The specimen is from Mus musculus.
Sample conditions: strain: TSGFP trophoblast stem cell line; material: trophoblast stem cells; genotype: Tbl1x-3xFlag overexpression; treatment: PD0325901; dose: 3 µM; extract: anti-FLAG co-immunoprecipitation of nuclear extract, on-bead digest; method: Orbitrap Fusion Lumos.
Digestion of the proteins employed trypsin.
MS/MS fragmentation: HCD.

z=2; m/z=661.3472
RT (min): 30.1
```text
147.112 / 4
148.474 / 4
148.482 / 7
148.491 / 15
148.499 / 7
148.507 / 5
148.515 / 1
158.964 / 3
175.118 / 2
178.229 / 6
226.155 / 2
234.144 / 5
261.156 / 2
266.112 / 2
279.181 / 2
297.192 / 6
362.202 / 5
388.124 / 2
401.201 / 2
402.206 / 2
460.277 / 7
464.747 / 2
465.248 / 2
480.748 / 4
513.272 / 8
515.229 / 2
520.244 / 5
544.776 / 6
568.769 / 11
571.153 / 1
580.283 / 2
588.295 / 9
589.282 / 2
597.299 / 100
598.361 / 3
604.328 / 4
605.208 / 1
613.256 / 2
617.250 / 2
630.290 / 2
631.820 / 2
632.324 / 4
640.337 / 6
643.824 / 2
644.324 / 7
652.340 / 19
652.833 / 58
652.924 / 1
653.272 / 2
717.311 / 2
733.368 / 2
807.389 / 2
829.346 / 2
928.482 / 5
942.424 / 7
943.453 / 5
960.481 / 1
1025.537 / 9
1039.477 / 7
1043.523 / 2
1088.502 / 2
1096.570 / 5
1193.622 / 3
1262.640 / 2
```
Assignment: RFREELEQSK (prob. 99%)
Chemical formula: C56H92N18O19
Theoretical neutral mass: 1320.6786 Da
Error: +0.9 ppm
Matched intensity: 31%
Cleavages seen: 6 of 9
From protein: Nuclear mitotic apparatus protein 1 (Numa1, E9Q7G0)
Position in protein: 1376-1385
Taxon: Mus musculus
Stretches of unproven order: R1-R3, L6-E7
Peak labels: 147.112 = y1, 234.144 = y2, 362.202 = y3, 460.277 = b3, 480.748 = b7^2, 544.776 = b8^2, 588.295 = b9^2, 604.328 = y5, 652.340 = precursor-H2O^2, 652.833 = precursor-NH3^2, 733.368 = y6, 943.453 = b7-NH3, 960.481 = b7